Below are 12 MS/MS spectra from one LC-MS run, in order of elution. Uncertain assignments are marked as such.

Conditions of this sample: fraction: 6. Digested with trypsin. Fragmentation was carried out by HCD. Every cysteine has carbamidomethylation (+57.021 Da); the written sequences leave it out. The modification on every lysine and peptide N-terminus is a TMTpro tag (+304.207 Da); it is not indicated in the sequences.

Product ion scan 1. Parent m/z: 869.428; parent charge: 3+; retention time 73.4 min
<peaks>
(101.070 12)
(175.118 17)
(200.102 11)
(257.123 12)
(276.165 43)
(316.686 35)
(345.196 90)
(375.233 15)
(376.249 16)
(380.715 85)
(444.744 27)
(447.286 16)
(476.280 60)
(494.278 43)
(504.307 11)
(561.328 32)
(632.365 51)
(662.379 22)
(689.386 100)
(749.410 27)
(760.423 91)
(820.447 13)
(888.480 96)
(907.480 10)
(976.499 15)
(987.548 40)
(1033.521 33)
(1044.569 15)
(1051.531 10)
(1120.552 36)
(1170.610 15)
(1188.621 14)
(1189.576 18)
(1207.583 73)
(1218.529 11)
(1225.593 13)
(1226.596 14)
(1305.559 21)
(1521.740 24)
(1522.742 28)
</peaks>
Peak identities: y1 = 175.12, y2 = 276.17, y3 = 375.23, y4 = 476.28, y6 = 662.38, y7 = 749.41, y8 = 820.45, y9 = 907.48, y12 = 1218.53, y13 = 1305.56, b1 = 376.25, b2 = 447.29, b3 = 504.31, b4 = 561.33, b5 = 632.37, b6 = 689.39, b7 = 760.42, b8 = 888.48, b9 = 987.55, b10 = 1044.57, b12 = 1188.62, y10-98 = 976.50, y11-98 = 1033.52, y12-98 = 1120.55, y13-98 = 1207.58, y17-98 = 1521.74, b12-18 = 1170.61, internal-AQ = 200.10, internal-GAQ = 257.12, Imm-Q = 101.07, y17-98 13C = 1522.74
Peptide matches:
* AAGGAGAQVGGSISSGS(ph)SASSVTVTR (0.80)
* AAGGAGAQVGGSISSGSS(ph)ASSVTVTR (0.10)
* AAGGAGAQVGGSISS(ph)GSSASSVTVTR (0.10)

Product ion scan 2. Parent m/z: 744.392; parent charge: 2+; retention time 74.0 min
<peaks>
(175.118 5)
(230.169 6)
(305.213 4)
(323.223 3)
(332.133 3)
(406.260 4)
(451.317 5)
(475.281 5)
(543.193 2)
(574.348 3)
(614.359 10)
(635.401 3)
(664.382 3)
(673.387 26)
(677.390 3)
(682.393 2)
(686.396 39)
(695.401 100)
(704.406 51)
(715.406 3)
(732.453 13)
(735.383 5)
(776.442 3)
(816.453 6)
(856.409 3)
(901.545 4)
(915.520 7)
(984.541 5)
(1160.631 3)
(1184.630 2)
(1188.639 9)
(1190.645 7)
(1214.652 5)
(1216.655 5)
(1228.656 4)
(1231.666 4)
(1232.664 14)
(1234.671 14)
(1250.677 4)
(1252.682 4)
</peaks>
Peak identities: y1 = 175.12, y6 = 614.36, y7 = 715.41, y8 = 816.45, y9 = 915.52, b1 = 406.26, y10-98 = 984.54, b2-98 = 475.28, b3-98 = 574.35, b5-98 = 776.44, b5-18 = 856.41, parent-98^2+ = 695.40, parent-18^2+ = 735.38, intact tag = 305.21
Peptide matches:
* TS(ph)VTTPAALSR (0.99)
Order taken from the database: P6-S10

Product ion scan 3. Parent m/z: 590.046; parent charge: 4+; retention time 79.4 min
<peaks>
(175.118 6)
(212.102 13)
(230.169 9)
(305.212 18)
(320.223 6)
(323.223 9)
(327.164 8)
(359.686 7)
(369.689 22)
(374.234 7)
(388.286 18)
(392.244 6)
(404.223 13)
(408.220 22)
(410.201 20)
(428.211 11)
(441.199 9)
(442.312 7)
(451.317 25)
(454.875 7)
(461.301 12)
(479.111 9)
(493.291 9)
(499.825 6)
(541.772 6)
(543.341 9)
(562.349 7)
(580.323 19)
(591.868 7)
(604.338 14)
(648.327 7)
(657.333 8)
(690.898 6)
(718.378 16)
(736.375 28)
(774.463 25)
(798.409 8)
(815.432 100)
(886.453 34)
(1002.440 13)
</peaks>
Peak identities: y1 = 175.12, y3 = 404.22, y5 = 604.34, y6 = 718.38, y7 = 815.43, y7^2+ = 408.22, b1 = 392.24, b2 = 493.29, b3 = 580.32, b7 = 1002.44, y7-17 = 798.41, b5-98 = 736.38, internal-PN = 212.10, internal-PTQ = 327.16, internal-PTQT = 428.21, intact tag = 305.21
Peptide matches:
* STSSS(ph)PAPTQTLPNSITQR (0.65)
* STSS(ph)SPAPTQTLPNSITQR (0.30)

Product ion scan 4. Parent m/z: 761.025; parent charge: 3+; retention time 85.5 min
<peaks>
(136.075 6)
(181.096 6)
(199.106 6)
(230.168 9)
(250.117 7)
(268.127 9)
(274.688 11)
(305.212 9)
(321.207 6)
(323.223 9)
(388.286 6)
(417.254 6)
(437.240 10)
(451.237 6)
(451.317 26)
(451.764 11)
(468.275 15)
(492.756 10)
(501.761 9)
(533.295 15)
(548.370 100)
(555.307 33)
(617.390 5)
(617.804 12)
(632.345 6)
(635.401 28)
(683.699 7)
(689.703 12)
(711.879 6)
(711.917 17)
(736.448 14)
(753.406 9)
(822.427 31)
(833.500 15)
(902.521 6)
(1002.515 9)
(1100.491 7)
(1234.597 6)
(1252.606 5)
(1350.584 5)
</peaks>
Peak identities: y1 = 451.32, y2 = 548.37, y2^2+ = 274.69, y3 = 635.40, y4 = 736.45, y5 = 833.50, y5^2+ = 417.25, b1 = 468.28, b2 = 555.31, b4 = 753.41, y3-18 = 617.39, y6-98 = 902.52, y6-98^2+ = 451.76, y7-98^2+ = 533.30, y9-98^2+ = 632.35, b5-98 = 822.43, b7-18 = 1100.49, b9-98 = 1350.58, internal-PT-18 = 181.10, internal-PT = 199.11, Imm-Y = 136.08, intact tag = 305.21
Peptide matches:
* YSPTS(ph)PTYS(ph)PTSPK (0.98)
Order taken from the database: P3-T4, S5-S9

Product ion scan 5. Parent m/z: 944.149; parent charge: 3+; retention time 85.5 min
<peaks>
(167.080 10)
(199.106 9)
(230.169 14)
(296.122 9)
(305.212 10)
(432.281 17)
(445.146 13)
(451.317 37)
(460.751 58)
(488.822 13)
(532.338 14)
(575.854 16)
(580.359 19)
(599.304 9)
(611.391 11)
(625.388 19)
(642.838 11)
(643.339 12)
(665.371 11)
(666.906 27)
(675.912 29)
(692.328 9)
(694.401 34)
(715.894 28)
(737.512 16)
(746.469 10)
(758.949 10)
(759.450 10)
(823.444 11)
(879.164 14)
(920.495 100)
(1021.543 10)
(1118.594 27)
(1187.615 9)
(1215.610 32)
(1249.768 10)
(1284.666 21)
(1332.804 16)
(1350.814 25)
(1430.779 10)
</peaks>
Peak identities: y1 = 451.32, y2 = 580.36, y3 = 694.40, y4 = 823.44, y5 = 920.50, y5^2+ = 460.75, y6 = 1021.54, y7 = 1118.59, b1 = 737.51, y8-98 = 1187.62, y9-98 = 1284.67, y9-98^2+ = 642.84, b3-98^2+ = 432.28, b4-98^2+ = 488.82, b5-98^2+ = 532.34, b6-98^2+ = 575.85, b7-98 = 1249.77, b7-98^2+ = 625.39, b7-18^2+ = 665.37, b8-98 = 1350.81, b8-18 = 1430.78, b8-98^2+ = 675.91, b8-18^2+ = 715.89, internal-TP = 199.11, intact tag = 305.21, y9-98^2+ 13C = 643.34
Peptide matches:
* KGS(ph)LSSVTPS(ph)PTPENEK (0.95)
Order taken from the database: G2-S10

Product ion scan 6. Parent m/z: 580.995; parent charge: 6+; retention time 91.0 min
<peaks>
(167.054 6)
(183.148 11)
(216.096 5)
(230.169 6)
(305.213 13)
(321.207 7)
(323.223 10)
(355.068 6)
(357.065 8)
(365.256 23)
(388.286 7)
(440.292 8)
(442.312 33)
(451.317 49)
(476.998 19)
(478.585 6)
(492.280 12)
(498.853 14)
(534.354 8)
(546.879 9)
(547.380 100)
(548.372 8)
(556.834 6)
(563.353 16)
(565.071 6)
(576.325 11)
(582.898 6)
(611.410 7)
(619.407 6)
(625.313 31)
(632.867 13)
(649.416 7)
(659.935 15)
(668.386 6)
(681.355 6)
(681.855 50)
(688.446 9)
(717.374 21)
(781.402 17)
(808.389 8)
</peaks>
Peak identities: y1 = 451.32, y2^2+ = 442.31, y3^2+ = 498.85, y4^2+ = 547.38, y4^3+ = 365.26, y5^2+ = 582.90, y6^2+ = 611.41, y7^2+ = 659.94, y7^3+ = 440.29, y8^2+ = 688.45, b9^2+ = 625.31, b10^2+ = 681.86, b11^2+ = 717.37, b12^2+ = 781.40, b7-98^2+ = 492.28, b9-98^2+ = 576.33, b10-98^2+ = 632.87, b11-98^2+ = 668.39, internal-QS = 216.10, intact tag = 305.21
Peptide matches:
* SPRPTS(ph)APAIAQSQVTEGPGAPIKK (0.50)
* S(ph)PRPTSAPAIAQSQVTEGPGAPIKK (0.35)
* SPRPT(ph)SAPAIAQSQVTEGPGAPIKK (0.15)

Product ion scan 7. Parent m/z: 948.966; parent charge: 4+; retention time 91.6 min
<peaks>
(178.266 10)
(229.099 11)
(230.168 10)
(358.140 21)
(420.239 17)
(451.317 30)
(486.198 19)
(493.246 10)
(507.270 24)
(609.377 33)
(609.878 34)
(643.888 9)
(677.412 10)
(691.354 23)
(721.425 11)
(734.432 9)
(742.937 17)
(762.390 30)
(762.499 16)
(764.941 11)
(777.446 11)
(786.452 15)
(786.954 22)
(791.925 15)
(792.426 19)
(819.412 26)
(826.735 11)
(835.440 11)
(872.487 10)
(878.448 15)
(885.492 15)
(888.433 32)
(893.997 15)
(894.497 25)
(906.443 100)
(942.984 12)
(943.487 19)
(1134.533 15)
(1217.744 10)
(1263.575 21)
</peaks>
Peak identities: y1 = 451.32, y4 = 762.50, y8 = 1217.74, y8^2+ = 609.38, y11^2+ = 791.93, y12^2+ = 835.44, y14^2+ = 942.98, b1 = 420.24, b2 = 507.27, b4 = 691.35, b5 = 762.39, b6 = 819.41, b7 = 906.44, b9 = 1134.53, b10 = 1263.58, y9-98^2+ = 643.89, y11-98^2+ = 742.94, y12-98^2+ = 786.45, y14-98^2+ = 894.00, b7-18 = 888.43, a7 = 878.45, internal-PM = 229.10, internal-PME = 358.14, internal-PMEQ = 486.20, y8^2+ 13C = 609.88, y12-98^2+ 13C = 786.95, y11^2+ 13C = 792.43, y14-98^2+ 13C = 894.50, y14^2+ 13C = 943.49
Peptide matches:
* DSPSAGSPMEQSESTLSQSPTS(ph)PTTRPTLK (0.98)
Order taken from the database: P3-S4, P8-M9, Q11-L16, S17-Q18, P20-S22, P23-R26, P27-L29

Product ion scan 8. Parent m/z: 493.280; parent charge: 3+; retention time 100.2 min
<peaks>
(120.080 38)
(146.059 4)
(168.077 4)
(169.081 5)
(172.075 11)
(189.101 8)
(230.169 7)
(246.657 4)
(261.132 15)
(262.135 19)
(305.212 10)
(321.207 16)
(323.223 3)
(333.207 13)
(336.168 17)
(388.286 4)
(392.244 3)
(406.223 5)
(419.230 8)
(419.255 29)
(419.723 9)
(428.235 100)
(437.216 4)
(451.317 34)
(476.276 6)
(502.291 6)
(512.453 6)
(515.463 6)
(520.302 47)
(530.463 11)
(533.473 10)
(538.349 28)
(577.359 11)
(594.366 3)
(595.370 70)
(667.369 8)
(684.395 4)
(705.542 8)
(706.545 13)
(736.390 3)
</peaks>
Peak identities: y1 = 451.32, y2 = 538.35, y3 = 595.37, b1 = 419.26, b2 = 520.30, b3 = 667.37, b4 = 736.39, y3-18 = 577.36, b2-18 = 502.29, Imm-F = 120.08, intact tag = 305.21
Peptide matches:
* NTFS(-h2o)FGSK (0.90)
Order taken from the database: none

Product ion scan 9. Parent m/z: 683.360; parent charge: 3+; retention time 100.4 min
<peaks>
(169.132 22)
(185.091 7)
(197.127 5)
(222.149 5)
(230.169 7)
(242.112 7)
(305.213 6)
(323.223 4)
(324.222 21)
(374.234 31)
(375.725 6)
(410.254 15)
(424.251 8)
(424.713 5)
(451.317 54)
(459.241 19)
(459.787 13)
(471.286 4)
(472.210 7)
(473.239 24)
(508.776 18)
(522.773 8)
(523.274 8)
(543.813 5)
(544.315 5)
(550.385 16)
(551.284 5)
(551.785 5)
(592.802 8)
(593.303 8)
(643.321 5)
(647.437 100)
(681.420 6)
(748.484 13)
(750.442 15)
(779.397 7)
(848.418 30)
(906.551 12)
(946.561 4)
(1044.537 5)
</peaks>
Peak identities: y1 = 451.32, y2 = 550.39, y3 = 647.44, y3^2+ = 324.22, y4 = 748.48, y6 = 906.55, b1 = 472.21, b4 = 779.40, b2-98 = 471.29, b4-98 = 681.42, b5-98 = 848.42, b7-98 = 1044.54, internal-PV-28 = 169.13, internal-PV = 197.13, intact tag = 305.21
Peptide matches:
* S(ph)PPLS(ph)PVGTTPVK (0.99)
Order taken from the database: P2-L4, S5-V7, G8-T9

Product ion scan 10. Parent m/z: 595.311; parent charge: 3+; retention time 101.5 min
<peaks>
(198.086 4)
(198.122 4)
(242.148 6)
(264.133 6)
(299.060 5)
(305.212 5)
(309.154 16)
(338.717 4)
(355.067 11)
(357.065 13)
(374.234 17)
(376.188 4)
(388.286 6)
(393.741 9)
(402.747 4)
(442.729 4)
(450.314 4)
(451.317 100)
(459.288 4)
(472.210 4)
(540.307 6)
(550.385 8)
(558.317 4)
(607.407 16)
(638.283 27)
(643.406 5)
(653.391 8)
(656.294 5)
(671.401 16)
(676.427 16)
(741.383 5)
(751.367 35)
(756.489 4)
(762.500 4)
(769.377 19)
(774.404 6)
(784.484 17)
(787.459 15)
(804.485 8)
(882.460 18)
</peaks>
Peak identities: y1 = 451.32, y2 = 550.39, y3 = 607.41, y4 = 774.40, b1 = 472.21, b3 = 656.29, b4 = 769.38, b5 = 882.46, y4-98 = 676.43, y4-98^2+ = 338.72, y5-98 = 804.49, y5-98^2+ = 402.75, y5-18^2+ = 442.73, y6-98^2+ = 459.29, b3-98 = 558.32, b3-18 = 638.28, b4-98 = 671.40, b4-18 = 751.37, b5-98 = 784.48, a4 = 741.38, internal-LQ = 242.15, intact tag = 305.21
Peptide matches:
* S(ph)PSLLQS(ph)GVK (0.99)
Order taken from the database: P2-S3

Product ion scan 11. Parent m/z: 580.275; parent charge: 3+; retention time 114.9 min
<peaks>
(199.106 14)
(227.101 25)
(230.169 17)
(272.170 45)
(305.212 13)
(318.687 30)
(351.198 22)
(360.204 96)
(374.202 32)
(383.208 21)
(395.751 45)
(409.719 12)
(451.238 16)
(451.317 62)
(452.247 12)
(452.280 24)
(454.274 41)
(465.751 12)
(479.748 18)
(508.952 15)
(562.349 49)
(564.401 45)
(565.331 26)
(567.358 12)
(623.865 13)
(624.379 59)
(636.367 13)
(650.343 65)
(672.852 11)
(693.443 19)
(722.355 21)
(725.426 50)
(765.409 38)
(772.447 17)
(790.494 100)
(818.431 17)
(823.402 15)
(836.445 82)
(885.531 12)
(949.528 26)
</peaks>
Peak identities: y2 = 272.17, y6 = 722.36, y7 = 823.40, b1 = 452.28, y4-98 = 454.27, y5-98 = 567.36, y6-98 = 624.38, y7-98 = 725.43, b3-98 = 650.34, b5-98 = 818.43, intact tag = 305.21
Peptide matches:
* FES(ph)PATGILS(ph)PR (0.98)
Order taken from the database: E2-A5, G7-S10, P11-R12

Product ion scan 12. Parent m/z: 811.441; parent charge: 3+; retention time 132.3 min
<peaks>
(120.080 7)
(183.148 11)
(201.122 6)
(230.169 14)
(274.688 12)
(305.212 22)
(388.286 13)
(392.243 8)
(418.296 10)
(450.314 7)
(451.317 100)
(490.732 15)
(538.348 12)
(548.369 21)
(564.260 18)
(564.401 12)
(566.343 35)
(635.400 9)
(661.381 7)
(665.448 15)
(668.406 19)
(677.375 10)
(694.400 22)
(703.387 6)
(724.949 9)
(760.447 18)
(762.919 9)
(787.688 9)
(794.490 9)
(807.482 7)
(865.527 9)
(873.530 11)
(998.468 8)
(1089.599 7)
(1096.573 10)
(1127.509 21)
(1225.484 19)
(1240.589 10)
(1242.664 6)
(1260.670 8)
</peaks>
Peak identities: y1 = 451.32, y2 = 564.40, y3 = 665.45, y4 = 794.49, y5 = 865.53, b1 = 418.30, b4 = 661.38, b5 = 760.45, b6 = 873.53, b8 = 1089.60, intact tag = 305.21
Peptide matches:
* IDGAVISEST(ph)PIAETIK (0.70)
* IDGAVISES(ph)TPIAETIK (0.25)